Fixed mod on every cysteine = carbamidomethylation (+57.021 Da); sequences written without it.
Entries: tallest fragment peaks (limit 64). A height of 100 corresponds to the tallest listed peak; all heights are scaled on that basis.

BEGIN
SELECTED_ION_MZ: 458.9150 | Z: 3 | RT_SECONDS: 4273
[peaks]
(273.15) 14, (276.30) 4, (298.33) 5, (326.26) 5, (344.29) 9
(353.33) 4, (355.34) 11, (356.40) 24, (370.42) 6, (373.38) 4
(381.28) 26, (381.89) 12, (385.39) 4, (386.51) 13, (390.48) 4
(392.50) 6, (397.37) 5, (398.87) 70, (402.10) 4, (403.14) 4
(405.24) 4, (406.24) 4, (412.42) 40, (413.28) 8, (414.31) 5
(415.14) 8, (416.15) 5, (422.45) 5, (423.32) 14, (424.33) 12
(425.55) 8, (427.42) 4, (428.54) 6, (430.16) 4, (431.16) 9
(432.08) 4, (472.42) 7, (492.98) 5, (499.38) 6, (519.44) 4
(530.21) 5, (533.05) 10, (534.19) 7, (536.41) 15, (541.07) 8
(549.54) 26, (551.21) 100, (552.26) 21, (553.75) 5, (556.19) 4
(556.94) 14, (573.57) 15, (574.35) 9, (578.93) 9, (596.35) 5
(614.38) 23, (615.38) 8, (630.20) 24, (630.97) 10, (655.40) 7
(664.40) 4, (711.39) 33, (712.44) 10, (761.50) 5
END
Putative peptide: KQLEDPIQEFK, 99%
Calculated monoisotopic mass: 1373.7191 Da | Error: +3.0 ppm | Intensity explained: 41% | From protein: Endoplasmic reticulum protein 44, isoform A (ERp44, Q95TL8) | Organism: Drosophila melanogaster | Observed mass: 1373.723 Da | Order taken from the database: K1-L3, E9-K11
Annotated peaks: b6(2+) at 356.40, b3 at 370.42, y6(2+) at 381.28, b7(2+) at 412.42, y3 at 423.32, b4 at 499.38, y4 at 551.21, y4 isotope at 552.26, b5 at 614.38, b5 isotope at 615.38, y5 at 664.40, b6 at 711.39, b6 isotope at 712.44, y6 at 761.50

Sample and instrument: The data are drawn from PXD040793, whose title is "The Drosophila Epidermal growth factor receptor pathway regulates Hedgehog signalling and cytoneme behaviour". Organism of origin: Drosophila melanogaster. Experimental condition: material: whole larvae; genotype: act-Gal4, Gal80ts > UAS-Ihog-RFP; treatment: RFP-Trap pull-down of Ihog-RFP; time: 18 h transgene expression; extract: RFP-Trap immunoprecipitate. Protein digestion was performed with trypsin. The fragmentation method was CID, and the measurements were made on LTQ Orbitrap Velos. Fragments were measured at unit resolution, so match them within 0.5 m/z.